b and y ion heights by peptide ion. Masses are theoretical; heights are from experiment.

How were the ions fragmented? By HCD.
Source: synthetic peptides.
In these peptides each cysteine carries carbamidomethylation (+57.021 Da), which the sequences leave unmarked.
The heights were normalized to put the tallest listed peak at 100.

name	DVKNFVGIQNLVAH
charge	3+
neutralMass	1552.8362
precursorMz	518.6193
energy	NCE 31
156.077  100 (y1)
215.103  10 (b2)
220.137  2 (y4 2+)
227.114  98 (y2)
277.158  1 (y5 2+)
302.658  1 (b5 2+)
326.182  56 (y3)
341.188  11 (y6 2+)
343.198  7 (b3)
352.192  2 (b6 2+)
380.703  7 (b7 2+)
397.730  5 (y7 2+)
437.245  7 (b8 2+)
439.266  26 (y4)
457.241  14 (b4)
501.274  5 (b9 2+)
553.309  73 (y5)
558.296  2 (b10 2+)
604.309  71 (b5)
614.838  2 (b11 2+)
670.378  8 (y12 2+)
681.368  58 (y6)
703.377  14 (b6)
760.399  72 (b7)
794.452  5 (y7)
851.473  37 (y8)
873.483  13 (b8)
1001.541  2 (b9)
1115.584  2 (b10)

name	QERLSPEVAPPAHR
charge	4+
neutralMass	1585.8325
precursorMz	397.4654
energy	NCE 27
175.119  12 (y1)
240.638  10 (y4 2+)
289.164  80 (y5 2+)
307.666  3 (b5 2+)
312.178  11 (y2)
324.682  9 (y6 2+)
325.179  21 (y9 3+)
356.193  2 (b6 2+)
374.217  1 (y7 2+)
383.215  22 (y3)
414.210  3 (b3)
420.714  17 (b7 2+)
438.738  2 (y8 2+)
470.248  16 (b8 2+)
480.268  100 (y4)
487.264  4 (y9 2+)
505.767  5 (b9 2+)
527.294  3 (b4)
577.320  48 (y5)
614.326  16 (b5)
648.358  11 (y6)
747.426  5 (y7)
840.421  21 (b7)
876.469  2 (y8)
939.489  3 (b8)

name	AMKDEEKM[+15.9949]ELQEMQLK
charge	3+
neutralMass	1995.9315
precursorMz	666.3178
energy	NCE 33
147.113  93 (y1)
203.085  29 (b2)
260.197  64 (y2)
388.255  29 (y3)
446.207  29 (b4)
519.296  50 (y4)
554.736  14 (b9 2+)
575.249  29 (b5)
583.283  7 (y9 2+)
611.278  21 (b10 2+)
647.331  21 (y10 2+)
648.339  93 (y5)
675.307  14 (b11 2+)
704.292  36 (b6)
711.852  21 (y11 2+)
739.829  14 (b12 2+)
776.397  100 (y6)
805.349  14 (b13 2+)
832.387  36 (b7)
833.887  100 (y13 2+)
869.378  14 (b14 2+)
889.481  71 (y7)
897.934  100 (y14 2+)
1018.524  50 (y8)
1165.559  21 (y9)

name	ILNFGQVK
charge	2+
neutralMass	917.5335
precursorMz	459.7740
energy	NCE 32
147.113  6 (y1)
227.175  25 (b2)
246.181  10 (y2)
341.218  5 (b3)
374.240  4 (y3)
431.261  30 (y4)
578.330  33 (y5)
692.373  100 (y6)
805.457  41 (y7)